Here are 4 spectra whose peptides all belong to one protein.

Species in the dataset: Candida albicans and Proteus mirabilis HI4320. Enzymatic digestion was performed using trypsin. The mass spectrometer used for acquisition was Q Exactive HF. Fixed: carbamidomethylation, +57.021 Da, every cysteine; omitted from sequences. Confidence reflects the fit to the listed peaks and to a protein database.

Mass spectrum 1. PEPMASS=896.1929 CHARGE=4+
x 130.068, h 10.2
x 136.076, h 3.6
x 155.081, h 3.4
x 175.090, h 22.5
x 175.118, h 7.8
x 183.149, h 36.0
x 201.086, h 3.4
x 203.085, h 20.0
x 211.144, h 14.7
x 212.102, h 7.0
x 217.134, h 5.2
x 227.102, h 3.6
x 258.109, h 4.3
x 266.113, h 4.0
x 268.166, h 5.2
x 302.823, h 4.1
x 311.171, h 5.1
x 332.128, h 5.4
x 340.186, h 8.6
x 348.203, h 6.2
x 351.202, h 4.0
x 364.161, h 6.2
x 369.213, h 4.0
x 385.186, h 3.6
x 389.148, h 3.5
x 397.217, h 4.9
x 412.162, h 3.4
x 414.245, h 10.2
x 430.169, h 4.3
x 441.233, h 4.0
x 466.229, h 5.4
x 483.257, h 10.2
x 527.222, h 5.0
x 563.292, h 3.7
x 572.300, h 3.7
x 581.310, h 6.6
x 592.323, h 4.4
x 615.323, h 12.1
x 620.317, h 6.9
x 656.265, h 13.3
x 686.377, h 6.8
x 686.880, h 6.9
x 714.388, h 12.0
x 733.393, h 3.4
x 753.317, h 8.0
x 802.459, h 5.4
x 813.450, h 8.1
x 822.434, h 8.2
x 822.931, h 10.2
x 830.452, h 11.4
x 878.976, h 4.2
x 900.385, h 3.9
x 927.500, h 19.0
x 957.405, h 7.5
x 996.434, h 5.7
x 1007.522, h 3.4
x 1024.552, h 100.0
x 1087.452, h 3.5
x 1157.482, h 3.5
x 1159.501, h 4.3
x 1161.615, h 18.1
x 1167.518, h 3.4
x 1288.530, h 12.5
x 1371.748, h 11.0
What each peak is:
175.118 → y1
414.245 → y4
615.323 → y6
714.388 → y7
813.450 → y8
927.500 → y9
1024.552 → y10
1161.615 → y11
581.310 → y11++
1371.748 → y13
686.377 → y13++
822.434 → y16++
878.976 → y17++
203.085 → b2
332.128 → b3
389.148 → b4
1288.530 → b11
397.217 → y4-NH3
1007.522 → y10-NH3
572.300 → y11-H2O++
175.090 → a2
155.081 → int GP
183.149 → int PI-CO
201.086 → int AE
211.144 → int PI
212.102 → int NP
227.102 → int PE
258.109 → int AEG
268.166 → int PLG
311.171 → int PNV
340.186 → int EPI
348.203 → int PLH
364.161 → int PEH
369.213 → int TPLG
412.162 → int EHY-H2O
430.169 → int EHY
441.233 → int PIET
483.257 → int PLGTN
527.222 → int PEHY
656.265 → int PEHYE
753.317 → int PEHYEP
136.076 → imm Y
686.880 → y13++ iso1
822.931 → y16++ iso1
Sequence: MAEGPFPEHYEPIETPLGTNPLHPNVVSNPAAR
Confidence: confident

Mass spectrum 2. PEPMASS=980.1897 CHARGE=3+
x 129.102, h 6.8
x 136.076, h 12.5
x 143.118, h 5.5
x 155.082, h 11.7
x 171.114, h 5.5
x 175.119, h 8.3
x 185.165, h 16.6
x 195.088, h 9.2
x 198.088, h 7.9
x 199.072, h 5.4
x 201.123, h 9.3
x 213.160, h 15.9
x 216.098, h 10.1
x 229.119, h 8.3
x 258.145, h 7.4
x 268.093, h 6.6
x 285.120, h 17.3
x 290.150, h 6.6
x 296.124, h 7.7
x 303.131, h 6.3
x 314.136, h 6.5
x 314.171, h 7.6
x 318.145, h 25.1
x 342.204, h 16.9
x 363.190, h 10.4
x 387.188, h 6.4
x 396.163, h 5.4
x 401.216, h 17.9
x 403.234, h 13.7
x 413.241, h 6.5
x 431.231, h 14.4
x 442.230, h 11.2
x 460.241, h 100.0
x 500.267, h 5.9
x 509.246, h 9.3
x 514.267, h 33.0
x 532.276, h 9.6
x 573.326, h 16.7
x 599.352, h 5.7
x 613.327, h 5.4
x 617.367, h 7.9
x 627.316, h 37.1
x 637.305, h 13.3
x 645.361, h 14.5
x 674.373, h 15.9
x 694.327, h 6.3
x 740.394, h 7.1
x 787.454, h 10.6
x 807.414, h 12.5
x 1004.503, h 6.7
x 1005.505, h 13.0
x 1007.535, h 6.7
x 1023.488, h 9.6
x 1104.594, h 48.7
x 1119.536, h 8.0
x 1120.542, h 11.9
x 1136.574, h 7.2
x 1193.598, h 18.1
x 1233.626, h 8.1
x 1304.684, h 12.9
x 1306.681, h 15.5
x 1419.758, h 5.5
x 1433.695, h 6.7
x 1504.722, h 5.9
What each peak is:
363.190 → y3
460.241 → y4
573.326 → y5
674.373 → y6
787.454 → y7
1007.535 → y9
1104.594 → y10
195.088 → b2
396.163 → b4
509.246 → b5
637.305 → b6
694.327 → b7
807.414 → b8
1023.488 → b10
1136.574 → b11
1193.598 → b12
1306.681 → b13
1419.758 → b14
129.102 → y1-H2O
258.145 → y2-H2O
442.230 → y4-H2O
1119.536 → b11-NH3
143.118 → int GL-CO
155.082 → int PG
171.114 → int GL
198.088 → int SQ-H2O
201.123 → int LS
216.098 → int SQ
229.119 → int DL
285.120 → int SQS-H2O
296.124 → int PSE-H2O
303.131 → int SQS
314.136 → int PSE
318.145 → int PGY
387.188 → int GLTD
431.231 → int LPGY
532.276 → int PGYLT
645.361 → int PGYLTL
136.076 → imm Y
Sequence: GHSNIQGLTDLGLLSQSLPGYLTLPSEK
Confidence: confident
Another precursor seems to contribute: IVELAEALDTYIPEPER (2+, m/z 979.51): y1 175.119, b2 213.160, b3 342.204, y3 401.216, y6 740.394, y8 1004.503

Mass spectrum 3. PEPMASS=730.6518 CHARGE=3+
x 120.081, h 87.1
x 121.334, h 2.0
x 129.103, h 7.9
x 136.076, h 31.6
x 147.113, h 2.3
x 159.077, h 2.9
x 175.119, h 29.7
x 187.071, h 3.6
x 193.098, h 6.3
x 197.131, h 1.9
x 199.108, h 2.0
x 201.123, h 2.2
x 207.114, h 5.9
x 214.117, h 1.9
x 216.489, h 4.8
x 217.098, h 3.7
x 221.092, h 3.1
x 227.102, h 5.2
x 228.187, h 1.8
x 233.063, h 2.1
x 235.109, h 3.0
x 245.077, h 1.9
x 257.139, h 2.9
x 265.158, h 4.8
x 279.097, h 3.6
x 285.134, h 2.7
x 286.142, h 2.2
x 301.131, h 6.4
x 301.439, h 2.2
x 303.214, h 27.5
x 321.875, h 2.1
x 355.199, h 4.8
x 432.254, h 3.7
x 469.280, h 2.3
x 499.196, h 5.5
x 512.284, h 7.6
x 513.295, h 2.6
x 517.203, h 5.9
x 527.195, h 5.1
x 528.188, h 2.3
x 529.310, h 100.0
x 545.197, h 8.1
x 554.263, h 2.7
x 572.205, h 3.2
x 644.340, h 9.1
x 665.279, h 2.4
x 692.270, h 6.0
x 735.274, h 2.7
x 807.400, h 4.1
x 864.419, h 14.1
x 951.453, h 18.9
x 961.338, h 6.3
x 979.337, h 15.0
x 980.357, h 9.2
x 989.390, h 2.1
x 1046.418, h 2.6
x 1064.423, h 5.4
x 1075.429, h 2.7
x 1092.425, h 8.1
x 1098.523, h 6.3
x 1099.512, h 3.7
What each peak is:
175.119 → y1
303.214 → y2
432.254 → y3
529.310 → y4
265.158 → y4++
644.340 → y5
807.400 → y6
864.419 → y7
951.453 → y8
1098.523 → y9
245.077 → b2
545.197 → b4
692.270 → b5
979.337 → b8
1092.425 → b9
512.284 → y4-NH3
527.195 → b4-H2O
961.338 → b8-H2O
517.203 → a4
193.098 → int GY-CO
199.108 → int PE-CO
207.114 → int FS-CO
217.098 → int FS-H2O
221.092 → int GY
227.102 → int PE
235.109 → int FS
257.139 → int HF-CO
279.097 → int DY
285.134 → int HF
286.142 → int DGL
301.131 → int YH
355.199 → int PEK
120.081 → imm F
136.076 → imm Y
Sequence: EDYHFDDGLFSGYDPEKR
Confidence: confident

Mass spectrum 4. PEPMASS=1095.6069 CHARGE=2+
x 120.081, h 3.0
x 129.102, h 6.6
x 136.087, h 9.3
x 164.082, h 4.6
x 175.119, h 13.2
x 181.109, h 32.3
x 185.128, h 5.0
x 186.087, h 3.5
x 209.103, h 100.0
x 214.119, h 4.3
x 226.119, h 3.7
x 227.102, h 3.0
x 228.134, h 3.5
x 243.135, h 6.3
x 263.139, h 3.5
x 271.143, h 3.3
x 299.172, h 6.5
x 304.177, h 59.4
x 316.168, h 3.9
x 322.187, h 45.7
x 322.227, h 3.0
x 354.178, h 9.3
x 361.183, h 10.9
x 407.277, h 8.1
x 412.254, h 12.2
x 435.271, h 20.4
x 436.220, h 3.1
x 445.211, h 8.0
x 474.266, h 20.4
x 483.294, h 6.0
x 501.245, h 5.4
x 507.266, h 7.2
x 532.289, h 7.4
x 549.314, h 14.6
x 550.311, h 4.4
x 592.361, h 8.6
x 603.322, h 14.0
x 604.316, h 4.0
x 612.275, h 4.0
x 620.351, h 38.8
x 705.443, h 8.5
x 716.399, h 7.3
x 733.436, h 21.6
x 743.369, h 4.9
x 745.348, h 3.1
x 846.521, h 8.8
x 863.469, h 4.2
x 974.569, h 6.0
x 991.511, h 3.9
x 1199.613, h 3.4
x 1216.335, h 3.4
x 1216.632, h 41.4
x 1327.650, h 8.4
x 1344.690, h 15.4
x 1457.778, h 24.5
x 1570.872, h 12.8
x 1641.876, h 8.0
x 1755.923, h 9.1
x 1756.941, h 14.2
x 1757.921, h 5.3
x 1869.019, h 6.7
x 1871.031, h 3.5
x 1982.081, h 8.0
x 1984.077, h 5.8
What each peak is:
175.119 → y1
361.183 → y3
474.266 → y4
716.399 → y6
863.469 → y7
991.511 → y8
1216.632 → y10
1344.690 → y11
1457.778 → y12
1570.872 → y13
1755.923 → y15
1869.019 → y16
209.103 → b2
322.187 → b3
435.271 → b4
549.314 → b5
620.351 → b6
733.436 → b7
846.521 → b8
974.569 → b9
1199.613 → y10-NH3
1327.650 → y11-NH3
304.177 → b3-H2O
532.289 → b5-NH3
181.109 → a2
407.277 → a4
592.361 → a6
705.443 → a7
185.128 → int AL
186.087 → int NA
226.119 → int QP
228.134 → int LN
243.135 → int IE
299.172 → int LNA
354.178 → int QPQ
412.254 → int ALLN
501.245 → int PQQF
743.369 → int PQQFIE
120.081 → imm F
Sequence: HALLNAIIQPQQFIEIGER
Confidence: confident

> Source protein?
Formate dehydrogenase-O, major subunit (fdoG, B4F0S4, Proteus mirabilis).

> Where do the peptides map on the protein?
EDYHFDDGLFSGYDPEKR (313-330), GHSNIQGLTDLGLLSQSLPGYLTLPSEK (446-473), MAEGPFPEHYEPIETPLGTNPLHPNVVSNPAAR (840-872), HALLNAIIQPQQFIEIGER (906-924).

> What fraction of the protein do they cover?
98 of 1014 amino acid residues (10%).